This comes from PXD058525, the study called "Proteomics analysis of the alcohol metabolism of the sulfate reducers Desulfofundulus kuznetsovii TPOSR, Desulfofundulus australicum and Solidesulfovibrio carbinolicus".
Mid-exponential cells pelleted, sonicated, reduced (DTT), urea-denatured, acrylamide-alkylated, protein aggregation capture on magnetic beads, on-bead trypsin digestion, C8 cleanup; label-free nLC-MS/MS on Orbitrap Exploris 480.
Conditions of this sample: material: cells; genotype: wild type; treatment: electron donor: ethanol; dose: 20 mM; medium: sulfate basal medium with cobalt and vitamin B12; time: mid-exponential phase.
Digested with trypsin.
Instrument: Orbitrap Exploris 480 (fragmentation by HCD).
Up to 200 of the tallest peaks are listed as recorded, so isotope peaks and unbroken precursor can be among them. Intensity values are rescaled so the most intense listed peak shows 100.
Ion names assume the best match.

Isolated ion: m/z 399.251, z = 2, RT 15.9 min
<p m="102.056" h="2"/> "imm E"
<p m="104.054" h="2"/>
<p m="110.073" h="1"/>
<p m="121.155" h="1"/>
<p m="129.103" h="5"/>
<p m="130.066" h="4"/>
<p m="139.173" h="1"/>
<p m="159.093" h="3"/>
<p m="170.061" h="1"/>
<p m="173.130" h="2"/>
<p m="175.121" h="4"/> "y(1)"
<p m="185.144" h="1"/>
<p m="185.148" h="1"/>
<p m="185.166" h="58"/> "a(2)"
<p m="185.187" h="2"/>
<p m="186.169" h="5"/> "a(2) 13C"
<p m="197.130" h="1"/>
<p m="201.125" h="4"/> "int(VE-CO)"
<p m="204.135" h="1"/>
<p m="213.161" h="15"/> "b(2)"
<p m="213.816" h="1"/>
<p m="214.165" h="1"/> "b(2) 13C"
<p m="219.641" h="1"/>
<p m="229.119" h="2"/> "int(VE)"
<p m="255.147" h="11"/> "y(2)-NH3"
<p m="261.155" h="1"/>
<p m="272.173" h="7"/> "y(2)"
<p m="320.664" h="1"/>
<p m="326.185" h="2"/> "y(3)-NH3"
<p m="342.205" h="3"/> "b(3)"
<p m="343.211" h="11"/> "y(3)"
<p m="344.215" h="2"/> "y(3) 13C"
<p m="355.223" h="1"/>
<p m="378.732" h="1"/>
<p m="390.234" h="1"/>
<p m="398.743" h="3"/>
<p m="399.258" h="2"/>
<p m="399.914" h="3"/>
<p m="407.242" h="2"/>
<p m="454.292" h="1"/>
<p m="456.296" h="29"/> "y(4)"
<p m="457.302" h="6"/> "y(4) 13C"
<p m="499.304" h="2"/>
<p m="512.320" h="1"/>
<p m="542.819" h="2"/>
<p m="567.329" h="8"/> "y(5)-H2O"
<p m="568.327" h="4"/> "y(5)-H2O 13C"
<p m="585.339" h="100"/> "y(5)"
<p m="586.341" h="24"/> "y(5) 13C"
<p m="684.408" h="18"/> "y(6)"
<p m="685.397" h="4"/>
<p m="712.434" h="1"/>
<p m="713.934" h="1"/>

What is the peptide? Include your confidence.
LVELAPR
Match confidence: 0.99

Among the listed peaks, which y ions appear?
y1, y2, y3, y4, y5 and y6.

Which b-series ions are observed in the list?
b2 and b3.

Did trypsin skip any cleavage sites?
None were missed.